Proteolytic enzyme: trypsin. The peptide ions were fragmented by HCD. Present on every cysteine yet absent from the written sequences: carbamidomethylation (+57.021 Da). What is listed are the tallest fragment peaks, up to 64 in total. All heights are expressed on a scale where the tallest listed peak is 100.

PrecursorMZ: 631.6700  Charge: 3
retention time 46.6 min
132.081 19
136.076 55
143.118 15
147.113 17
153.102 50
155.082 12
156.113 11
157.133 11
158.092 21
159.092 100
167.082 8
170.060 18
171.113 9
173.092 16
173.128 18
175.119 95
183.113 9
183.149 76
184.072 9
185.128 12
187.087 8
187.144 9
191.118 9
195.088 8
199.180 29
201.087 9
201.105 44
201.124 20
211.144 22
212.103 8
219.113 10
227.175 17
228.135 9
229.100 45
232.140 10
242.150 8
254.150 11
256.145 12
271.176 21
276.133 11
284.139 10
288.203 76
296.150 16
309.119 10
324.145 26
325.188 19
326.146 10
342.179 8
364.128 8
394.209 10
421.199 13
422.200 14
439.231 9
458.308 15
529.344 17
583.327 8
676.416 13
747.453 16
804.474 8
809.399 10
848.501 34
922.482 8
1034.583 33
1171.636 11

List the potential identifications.
PLNNPWHWTAFAGILR, 99%

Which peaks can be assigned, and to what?
internal GI-28 at 143.12, internal TA-18 at 155.08, y1-17 at 158.09, immonium W at 159.09, internal GI at 171.11, internal TA at 173.09, y1 at 175.12, a2 at 183.15, internal AF-28 at 191.12, internal IL-28 at 199.18, b2 at 211.14, internal NP at 212.10, internal AF at 219.11, internal IL at 227.18, internal LN at 228.14, internal AGI at 242.15, internal PW-28 at 256.15, y2-17 at 271.18, internal FAG at 276.13, internal PW at 284.14, y2 at 288.20, internal WH-28 at 296.15, internal WH at 324.15, b3 at 325.19, internal NNP at 326.15, internal LNN at 342.18, internal PWH at 421.20, b4-17 at 422.20, b4 at 439.23, y4 at 458.31, y5 at 529.34, y6 at 676.42, y7 at 747.45, y8 at 848.50, y9 at 1034.58, y10 at 1171.64

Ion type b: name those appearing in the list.
b2, b3 and b4.